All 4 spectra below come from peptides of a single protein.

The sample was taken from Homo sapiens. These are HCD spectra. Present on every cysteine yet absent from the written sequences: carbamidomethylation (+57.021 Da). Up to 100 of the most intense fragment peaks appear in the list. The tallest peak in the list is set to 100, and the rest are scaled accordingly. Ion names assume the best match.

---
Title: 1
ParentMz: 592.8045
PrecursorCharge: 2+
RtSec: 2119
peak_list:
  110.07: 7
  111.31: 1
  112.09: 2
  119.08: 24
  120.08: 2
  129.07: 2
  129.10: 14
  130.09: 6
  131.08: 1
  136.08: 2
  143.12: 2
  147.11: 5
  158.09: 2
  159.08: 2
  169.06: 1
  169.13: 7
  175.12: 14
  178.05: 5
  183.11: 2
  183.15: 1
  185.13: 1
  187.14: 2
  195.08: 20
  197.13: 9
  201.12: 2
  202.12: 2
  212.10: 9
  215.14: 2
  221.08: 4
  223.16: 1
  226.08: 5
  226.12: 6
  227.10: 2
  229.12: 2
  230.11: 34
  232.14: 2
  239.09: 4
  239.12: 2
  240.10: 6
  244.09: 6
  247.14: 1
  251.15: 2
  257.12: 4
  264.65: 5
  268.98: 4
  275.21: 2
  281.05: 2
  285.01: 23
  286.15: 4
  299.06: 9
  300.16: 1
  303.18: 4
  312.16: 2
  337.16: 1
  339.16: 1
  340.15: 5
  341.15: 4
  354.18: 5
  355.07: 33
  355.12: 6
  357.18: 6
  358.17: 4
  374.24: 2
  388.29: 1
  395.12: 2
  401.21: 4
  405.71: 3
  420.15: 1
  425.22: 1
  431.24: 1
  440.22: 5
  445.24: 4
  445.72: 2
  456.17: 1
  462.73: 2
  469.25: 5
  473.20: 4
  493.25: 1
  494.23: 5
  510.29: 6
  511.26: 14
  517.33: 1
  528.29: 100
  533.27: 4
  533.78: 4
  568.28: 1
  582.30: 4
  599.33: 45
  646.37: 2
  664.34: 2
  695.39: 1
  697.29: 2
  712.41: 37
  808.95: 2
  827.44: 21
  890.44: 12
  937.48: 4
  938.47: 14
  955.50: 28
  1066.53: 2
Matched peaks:
| m/z | ion |
|---|---|
| 175.12 | y1 +R |
| 303.18 | y2 +Q |
| 431.24 | y3 +Q |
| 528.29 | y4 +P |
| 599.33 | y5 +A |
| 712.41 | y6 +L |
| 827.44 | y7 +D |
| 955.50 | y8 +Q |
| 230.11 | b2 +TQ |
| 358.17 | b3 +Q |
| 473.20 | b4 +D |
| 158.09 | y1-17 |
| 286.15 | y2-17 |
| 511.26 | y4-17 |
| 582.30 | y5-17 |
| 695.39 | y6-17 |
| 405.71 | y7-17(2+) |
| 937.48 | y8-18 |
| 938.47 | y8-17 |
| 469.25 | y8-18(2+) |
| 1066.53 | y9-17 |
| 533.27 | y9-18(2+) |
| 212.10 | b2-18 |
| 341.15 | b3-17 |
| 456.17 | b4-17 |
| 202.12 | a2 |
| 185.13 | int(LA) |
| 201.12 | int(DL-28) |
| 226.12 | int(PQ) |
| 229.12 | int(DL) |
| 244.09 | int(QD) |
| 257.12 | int(QQ) |
| 300.16 | int(DLA) |
| 354.18 | int(PQQ) |
| 357.18 | int(QDL) |
| 425.22 | int(APQQ) |
| 112.09 | imm. R-17 |
| 533.78 | y9-18(2+)+i |
Proposed peptide: TQQDLAPQQR [0.99]

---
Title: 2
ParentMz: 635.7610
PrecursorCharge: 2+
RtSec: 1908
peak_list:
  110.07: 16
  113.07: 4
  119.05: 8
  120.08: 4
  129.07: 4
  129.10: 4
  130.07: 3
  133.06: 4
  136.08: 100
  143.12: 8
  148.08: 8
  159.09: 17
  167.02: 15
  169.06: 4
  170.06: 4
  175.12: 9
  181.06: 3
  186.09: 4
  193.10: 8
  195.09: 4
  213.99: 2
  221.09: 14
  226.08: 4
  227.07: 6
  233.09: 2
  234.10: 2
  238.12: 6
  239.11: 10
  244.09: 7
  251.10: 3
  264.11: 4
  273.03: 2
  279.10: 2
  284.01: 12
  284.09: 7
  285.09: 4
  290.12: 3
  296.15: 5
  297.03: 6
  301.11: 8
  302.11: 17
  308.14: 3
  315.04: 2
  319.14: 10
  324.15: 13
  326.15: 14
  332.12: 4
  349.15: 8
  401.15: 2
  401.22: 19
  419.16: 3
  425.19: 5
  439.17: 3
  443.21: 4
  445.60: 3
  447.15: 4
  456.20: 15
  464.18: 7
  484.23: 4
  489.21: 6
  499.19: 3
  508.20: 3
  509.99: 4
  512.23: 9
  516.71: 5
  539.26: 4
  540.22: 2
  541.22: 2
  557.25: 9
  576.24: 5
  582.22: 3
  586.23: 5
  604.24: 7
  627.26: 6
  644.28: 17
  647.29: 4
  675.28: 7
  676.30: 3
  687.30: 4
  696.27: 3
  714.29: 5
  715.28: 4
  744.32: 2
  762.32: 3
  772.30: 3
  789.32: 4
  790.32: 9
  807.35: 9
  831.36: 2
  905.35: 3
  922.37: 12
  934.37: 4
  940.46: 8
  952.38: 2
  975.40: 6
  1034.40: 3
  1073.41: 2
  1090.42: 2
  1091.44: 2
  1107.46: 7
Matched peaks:
| m/z | ion |
|---|---|
| 133.06 | y1 +N |
| 319.14 | y2 +W |
| 456.20 | y3 +H |
| 557.25 | y4 +T |
| 644.28 | y5 +S |
| 807.35 | y6 +Y |
| 922.37 | y7 +D |
| 1107.46 | y9 +GQ |
| 221.09 | b2 +YG |
| 349.15 | b3 +Q |
| 464.18 | b4 +D |
| 952.38 | b8 |
| 302.11 | y2-17 |
| 439.17 | y3-17 |
| 540.22 | y4-17 |
| 790.32 | y6-17 |
| 905.35 | y7-17 |
| 516.71 | y8-18(2+) |
| 1090.42 | y9-17 |
| 332.12 | b3-17 |
| 447.15 | b4-17 |
| 696.27 | b6-18 |
| 934.37 | b8-18 |
| 193.10 | a2 |
| 627.26 | parent-17(2+) |
| 186.09 | int(GQ) |
| 233.09 | int(YS-18) |
| 239.11 | int(TH) |
| 244.09 | int(QD) |
| 251.10 | int(YS) |
| 279.10 | int(DY) |
| 296.15 | int(HW-28) |
| 301.11 | int(GQD) |
| 308.14 | int(STH-18) |
| 324.15 | int(HW) |
| 326.15 | int(STH) |
| 425.19 | int(THW) |
| 489.21 | int(YSTH) |
| 512.23 | int(STHW) |
| 110.07 | imm. H |
| 136.08 | imm. Y |
| 159.09 | imm. W |
Proposed peptide: YGQDYSTHWN [0.99]

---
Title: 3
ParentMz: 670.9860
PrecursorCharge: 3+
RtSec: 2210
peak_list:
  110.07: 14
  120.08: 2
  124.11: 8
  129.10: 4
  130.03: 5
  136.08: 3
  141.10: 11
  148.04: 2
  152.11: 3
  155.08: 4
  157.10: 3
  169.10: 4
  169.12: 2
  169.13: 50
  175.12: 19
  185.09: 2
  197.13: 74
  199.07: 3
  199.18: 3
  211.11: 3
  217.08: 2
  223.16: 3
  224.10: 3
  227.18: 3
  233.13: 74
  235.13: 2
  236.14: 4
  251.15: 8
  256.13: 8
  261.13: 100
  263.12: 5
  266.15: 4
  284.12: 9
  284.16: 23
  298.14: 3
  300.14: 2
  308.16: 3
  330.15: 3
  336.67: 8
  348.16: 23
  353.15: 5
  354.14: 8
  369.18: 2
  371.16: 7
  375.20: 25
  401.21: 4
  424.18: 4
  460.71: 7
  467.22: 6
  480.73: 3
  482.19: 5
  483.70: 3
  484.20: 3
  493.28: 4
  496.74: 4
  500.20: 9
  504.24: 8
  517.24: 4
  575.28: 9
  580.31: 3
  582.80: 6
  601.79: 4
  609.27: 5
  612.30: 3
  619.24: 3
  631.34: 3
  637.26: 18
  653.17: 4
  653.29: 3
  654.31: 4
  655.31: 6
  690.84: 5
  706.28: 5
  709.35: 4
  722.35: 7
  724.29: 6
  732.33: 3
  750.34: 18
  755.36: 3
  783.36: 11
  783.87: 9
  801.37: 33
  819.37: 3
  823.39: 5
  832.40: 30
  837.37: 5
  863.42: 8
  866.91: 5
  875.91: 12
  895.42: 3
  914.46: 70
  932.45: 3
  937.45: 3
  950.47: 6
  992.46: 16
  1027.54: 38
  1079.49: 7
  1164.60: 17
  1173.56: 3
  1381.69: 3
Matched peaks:
| m/z | ion |
|---|---|
| 175.12 | y1 +R |
| 375.20 | y3 +AE |
| 504.24 | y4 +E |
| 575.28 | y5 +A |
| 336.67 | y6(2+) +P |
| 801.37 | y7 +E |
| 914.46 | y8 +L |
| 1027.54 | y9 +L |
| 1164.60 | y10 +H |
| 582.80 | y10(2+) |
| 690.84 | y12(2+) +SE |
| 755.36 | y13(2+) +E |
| 783.87 | y14(2+) +G |
| 832.40 | y15(2+) +P |
| 875.91 | y16(2+) +S |
| 932.45 | y17(2+) +L |
| 261.13 | b2 +M[Oxidation]L |
| 348.16 | b3 +S |
| 655.31 | y6-17 |
| 783.36 | y7-18 |
| 823.39 | y15-18(2+) |
| 866.91 | y16-18(2+) |
| 197.13 | b2-64 |
| 284.16 | b3-64 |
| 330.15 | b3-18 |
| 654.31 | b7-64 |
| 483.70 | b9-18(2+) |
| 1079.49 | b10-18 |
| 233.13 | a2 |
| 141.10 | int(PA-28) |
| 155.08 | int(PG) |
| 157.10 | int(SP-28) |
| 169.10 | int(PA) |
| 185.09 | int(SP) |
| 199.07 | int(ES-18) |
| 199.18 | int(LL-28) |
| 217.08 | int(ES) |
| 223.16 | int(HL-28) |
| 227.18 | int(LL) |
| 251.15 | int(HL) |
| 284.12 | int(PGE) |
| 298.14 | int(EPA) |
| 354.14 | int(SEH) |
| 369.18 | int(PAEA) |
| 371.16 | int(SPGE) |
| 467.22 | int(SEHL) |
| 493.28 | int(EHLL) |
| 500.20 | int(PGESE) |
| 637.26 | int(PGESEH) |
| 110.07 | imm. H |
| 484.20 | b9-18(2+)+i |
Proposed peptide: M[Oxidation]LSPGESEHLLEPAEAER [0.99]

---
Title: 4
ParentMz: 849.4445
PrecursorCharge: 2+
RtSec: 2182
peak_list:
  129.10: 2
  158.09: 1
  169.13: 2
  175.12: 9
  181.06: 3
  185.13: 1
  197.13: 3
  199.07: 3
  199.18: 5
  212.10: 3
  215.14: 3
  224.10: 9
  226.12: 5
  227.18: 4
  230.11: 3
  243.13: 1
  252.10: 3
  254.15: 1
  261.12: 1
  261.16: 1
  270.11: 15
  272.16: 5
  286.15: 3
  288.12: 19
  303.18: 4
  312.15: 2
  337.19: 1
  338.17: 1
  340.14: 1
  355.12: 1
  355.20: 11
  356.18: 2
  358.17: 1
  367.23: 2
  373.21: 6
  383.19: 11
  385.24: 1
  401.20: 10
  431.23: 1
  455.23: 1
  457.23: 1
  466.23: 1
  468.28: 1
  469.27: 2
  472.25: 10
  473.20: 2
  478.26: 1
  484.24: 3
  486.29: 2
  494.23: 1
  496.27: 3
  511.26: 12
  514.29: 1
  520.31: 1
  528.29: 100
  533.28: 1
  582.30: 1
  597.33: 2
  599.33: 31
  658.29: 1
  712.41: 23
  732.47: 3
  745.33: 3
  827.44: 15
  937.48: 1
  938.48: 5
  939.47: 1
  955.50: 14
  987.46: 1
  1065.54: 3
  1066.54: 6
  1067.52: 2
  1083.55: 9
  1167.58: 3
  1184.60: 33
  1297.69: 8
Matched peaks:
| m/z | ion |
|---|---|
| 175.12 | y1 +R |
| 303.18 | y2 +Q |
| 431.23 | y3 +Q |
| 528.29 | y4 +P |
| 599.33 | y5 +A |
| 712.41 | y6 +L |
| 827.44 | y7 +D |
| 955.50 | y8 +Q |
| 1083.55 | y9 +Q |
| 1184.60 | y10 +T |
| 1297.69 | y11 +I |
| 288.12 | b3 +ESA |
| 401.20 | b4 +L |
| 514.29 | b5 +I |
| 158.09 | y1-17 |
| 286.15 | y2-17 |
| 511.26 | y4-17 |
| 582.30 | y5-17 |
| 937.48 | y8-18 |
| 1065.54 | y9-18 |
| 1066.54 | y9-17 |
| 1167.58 | y10-17 |
| 199.07 | b2-18 |
| 270.11 | b3-18 |
| 383.19 | b4-18 |
| 496.27 | b5-18 |
| 373.21 | a4 |
| 486.29 | a5 |
| 185.13 | int(AL) |
| 197.13 | int(IT-18) |
| 199.18 | int(LI-28) |
| 212.10 | int(TQ-18) |
| 215.14 | int(IT) |
| 226.12 | int(PQ) |
| 227.18 | int(LI) |
| 230.11 | int(TQ) |
| 254.15 | int(SAL-18) |
| 272.16 | int(SAL) |
| 358.17 | int(TQQ) |
| 385.24 | int(SALI) |
| 473.20 | int(TQQD) |
Proposed peptide: ESALITQQDLAPQQR [0.99]

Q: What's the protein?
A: Tumor necrosis factor receptor superfamily member 10B (TNFRSF10B, O14763).

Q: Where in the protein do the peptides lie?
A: ESALITQQDLAPQQR (52-66), TQQDLAPQQR (57-66), YGQDYSTHWN (99-108), MLSPGESEHLLEPAEAER (302-319).

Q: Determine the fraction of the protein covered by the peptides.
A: The peptides cover 43 of the 440 residues, i.e. 10%.